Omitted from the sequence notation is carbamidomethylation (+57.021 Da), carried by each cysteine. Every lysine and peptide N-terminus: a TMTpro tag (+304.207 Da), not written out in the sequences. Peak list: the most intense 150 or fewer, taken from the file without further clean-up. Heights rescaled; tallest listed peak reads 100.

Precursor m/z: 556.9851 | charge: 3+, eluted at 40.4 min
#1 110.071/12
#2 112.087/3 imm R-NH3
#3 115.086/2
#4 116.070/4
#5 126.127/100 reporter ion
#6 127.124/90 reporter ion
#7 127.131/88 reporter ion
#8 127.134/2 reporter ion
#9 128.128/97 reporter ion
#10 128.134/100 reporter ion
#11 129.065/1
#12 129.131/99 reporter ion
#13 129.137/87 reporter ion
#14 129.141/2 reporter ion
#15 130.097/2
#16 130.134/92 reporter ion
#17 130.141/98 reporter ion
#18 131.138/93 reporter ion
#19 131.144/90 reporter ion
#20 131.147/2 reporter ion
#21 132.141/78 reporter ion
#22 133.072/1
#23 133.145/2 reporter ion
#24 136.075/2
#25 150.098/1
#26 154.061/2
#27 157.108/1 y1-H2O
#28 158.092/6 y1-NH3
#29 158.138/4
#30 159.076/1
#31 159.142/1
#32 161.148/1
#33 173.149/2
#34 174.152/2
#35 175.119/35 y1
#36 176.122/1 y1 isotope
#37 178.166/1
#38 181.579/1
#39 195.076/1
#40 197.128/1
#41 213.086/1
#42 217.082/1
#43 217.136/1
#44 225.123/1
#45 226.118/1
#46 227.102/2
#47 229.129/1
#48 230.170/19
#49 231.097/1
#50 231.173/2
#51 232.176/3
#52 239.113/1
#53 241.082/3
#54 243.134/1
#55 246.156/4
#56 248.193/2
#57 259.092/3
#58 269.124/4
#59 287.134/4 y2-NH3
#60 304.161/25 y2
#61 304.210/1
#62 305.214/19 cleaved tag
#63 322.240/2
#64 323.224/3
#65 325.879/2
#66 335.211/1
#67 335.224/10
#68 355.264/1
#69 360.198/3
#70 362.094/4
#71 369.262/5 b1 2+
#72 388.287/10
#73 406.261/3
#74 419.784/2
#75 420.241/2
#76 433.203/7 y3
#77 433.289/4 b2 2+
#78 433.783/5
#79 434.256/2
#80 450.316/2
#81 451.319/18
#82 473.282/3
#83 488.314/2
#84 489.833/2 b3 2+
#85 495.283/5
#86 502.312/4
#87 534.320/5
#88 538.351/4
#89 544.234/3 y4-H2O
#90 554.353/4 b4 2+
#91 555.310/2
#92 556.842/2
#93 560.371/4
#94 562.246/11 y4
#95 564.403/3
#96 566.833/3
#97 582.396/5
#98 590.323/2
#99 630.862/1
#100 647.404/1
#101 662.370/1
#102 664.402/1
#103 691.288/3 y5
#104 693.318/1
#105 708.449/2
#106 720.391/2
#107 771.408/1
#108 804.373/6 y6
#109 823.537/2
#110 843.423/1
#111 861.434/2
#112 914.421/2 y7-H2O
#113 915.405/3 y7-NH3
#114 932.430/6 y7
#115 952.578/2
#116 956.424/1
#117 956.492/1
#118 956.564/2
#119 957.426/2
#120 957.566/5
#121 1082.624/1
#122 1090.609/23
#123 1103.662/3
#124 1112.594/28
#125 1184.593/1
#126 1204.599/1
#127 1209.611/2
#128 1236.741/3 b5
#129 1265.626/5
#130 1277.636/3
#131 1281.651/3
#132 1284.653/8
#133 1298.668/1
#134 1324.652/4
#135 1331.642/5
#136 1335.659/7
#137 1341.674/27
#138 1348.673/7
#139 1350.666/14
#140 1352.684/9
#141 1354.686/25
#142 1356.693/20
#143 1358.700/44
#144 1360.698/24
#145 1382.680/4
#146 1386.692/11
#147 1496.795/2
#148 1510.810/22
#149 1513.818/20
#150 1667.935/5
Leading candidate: KQLEEEER (99%)
Modified residues: only the fixed ones; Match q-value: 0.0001; Taxon: Mus musculus

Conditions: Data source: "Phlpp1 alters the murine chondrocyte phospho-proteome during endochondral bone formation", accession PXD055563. Sample from Mus musculus. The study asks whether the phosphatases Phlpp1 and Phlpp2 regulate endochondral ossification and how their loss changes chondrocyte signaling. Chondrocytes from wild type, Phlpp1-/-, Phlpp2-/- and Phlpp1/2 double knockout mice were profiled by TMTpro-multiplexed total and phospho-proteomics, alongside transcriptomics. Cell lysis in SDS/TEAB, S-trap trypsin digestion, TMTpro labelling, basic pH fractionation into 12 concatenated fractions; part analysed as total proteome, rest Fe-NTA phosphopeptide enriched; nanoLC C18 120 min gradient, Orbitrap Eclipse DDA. The sample: material: chondrocytes; extract: total protein (unenriched); fraction: 11. Protein cleavage by trypsin.